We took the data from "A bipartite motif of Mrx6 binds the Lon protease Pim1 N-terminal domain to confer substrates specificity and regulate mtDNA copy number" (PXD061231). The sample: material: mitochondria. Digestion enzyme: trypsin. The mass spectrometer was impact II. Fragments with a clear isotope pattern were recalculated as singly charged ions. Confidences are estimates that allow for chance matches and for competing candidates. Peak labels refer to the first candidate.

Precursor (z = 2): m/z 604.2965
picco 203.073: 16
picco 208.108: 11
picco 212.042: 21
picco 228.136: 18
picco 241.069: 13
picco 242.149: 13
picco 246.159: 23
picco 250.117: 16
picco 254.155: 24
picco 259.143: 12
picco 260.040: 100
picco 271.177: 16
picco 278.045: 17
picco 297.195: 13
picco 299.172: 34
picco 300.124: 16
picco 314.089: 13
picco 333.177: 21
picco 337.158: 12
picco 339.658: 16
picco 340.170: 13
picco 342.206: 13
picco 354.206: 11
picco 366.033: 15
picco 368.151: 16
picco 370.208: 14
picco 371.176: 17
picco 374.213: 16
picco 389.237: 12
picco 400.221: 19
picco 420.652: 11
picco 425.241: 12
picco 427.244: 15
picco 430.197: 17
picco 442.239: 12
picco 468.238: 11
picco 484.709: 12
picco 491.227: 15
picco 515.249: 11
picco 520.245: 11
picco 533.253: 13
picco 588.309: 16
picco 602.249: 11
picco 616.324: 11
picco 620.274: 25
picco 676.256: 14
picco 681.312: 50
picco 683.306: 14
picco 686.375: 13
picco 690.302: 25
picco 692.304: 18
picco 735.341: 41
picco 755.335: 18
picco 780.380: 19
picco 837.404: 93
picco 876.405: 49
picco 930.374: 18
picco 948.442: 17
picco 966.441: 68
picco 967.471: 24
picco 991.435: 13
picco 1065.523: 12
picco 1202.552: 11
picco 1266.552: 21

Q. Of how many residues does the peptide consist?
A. Length: 11 residues.

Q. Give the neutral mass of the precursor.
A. Mass (neutral) 1206.578 Da, computed as (m/z − 1.00728) × 2.

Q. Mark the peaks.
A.
y2 246.159
y3 374.213
y5 681.312
y6 780.380
y7 837.404
y8 966.441
y9 1065.523
y9++ 533.253
b3 242.149
y8-H2O 948.442

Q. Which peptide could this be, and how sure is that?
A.
1) AAVEGVC(cam)FQAR: near certain

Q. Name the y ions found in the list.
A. y2, y3, y5, y6, y7, y8 and y9.